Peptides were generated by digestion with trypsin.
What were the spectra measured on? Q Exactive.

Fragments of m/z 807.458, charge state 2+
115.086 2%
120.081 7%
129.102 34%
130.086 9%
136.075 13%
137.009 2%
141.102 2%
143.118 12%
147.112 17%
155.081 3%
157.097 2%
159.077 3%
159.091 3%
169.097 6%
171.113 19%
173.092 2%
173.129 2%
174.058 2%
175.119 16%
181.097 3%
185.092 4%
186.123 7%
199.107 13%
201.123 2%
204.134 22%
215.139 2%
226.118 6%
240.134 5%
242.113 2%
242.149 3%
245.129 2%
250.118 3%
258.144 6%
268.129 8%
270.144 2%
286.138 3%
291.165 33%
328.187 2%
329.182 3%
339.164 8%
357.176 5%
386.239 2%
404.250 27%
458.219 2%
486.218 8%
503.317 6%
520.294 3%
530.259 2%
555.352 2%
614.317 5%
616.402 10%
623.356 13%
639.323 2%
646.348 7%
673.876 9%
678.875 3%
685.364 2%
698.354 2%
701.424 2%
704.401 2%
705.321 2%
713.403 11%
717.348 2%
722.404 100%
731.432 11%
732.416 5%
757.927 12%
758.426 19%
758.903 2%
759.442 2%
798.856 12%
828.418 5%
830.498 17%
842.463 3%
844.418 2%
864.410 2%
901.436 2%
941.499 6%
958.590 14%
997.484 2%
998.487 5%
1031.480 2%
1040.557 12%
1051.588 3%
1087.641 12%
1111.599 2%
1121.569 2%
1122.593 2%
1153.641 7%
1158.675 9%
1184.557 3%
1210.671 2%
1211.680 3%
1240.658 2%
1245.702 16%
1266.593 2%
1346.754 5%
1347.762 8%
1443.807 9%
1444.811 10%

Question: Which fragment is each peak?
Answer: y1-H2O 129.102 | y1-NH3 130.086 | internal AP-CO 141.102 | a2 143.118 | y1 147.112 | internal SA 159.077 | internal AP 169.097 | b2 171.113 | internal LS-CO 173.129 | internal PT-H2O 181.097 | y2-H2O 186.123 | internal PT 199.107 | internal LS 201.123 | y2 204.134 | internal EK-H2O 240.134 | internal EK 258.144 | internal PTS-H2O 268.129 | internal APT 270.144 | internal PTS 286.138 | y3 291.165 | internal VDL 328.187 | internal AEK 329.182 | internal APTS 357.176 | y4-H2O 386.239 | y4 404.250 | internal PTSAE 486.218 | y5 503.317 | internal PTSAEK 614.317 | y6 616.402 | y12^2 623.356 | y13^2 673.876 | y14-H2O^2 713.403 | y14^2 722.404 | y7 731.432 | y15^2 757.927 | y15^2+i 758.426 | y8 830.498 | y9 958.590 | y10 1087.641 | b11 1111.599 | y11 1158.675 | b12 1210.671 | b12+i 1211.680 | y12 1245.702 | y13 1346.754 | y13+i 1347.762 | y14 1443.807 | y14+i 1444.811

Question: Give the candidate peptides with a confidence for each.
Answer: VAPTSAEKVDLVLSGK, very strong, 99%

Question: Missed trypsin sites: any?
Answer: Count: 1. Location: after K8.

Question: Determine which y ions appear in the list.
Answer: y1, y2, y3, y4, y5, y6, y7, y8, y9, y10, y11, y12, y13, y14 and y15.

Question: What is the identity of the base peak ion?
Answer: m/z 722.404 represents y14^2, namely the last 14 residues (PTSAEKVDLVLSGK), charge 2+.

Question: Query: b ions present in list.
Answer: b2, b11 and b12.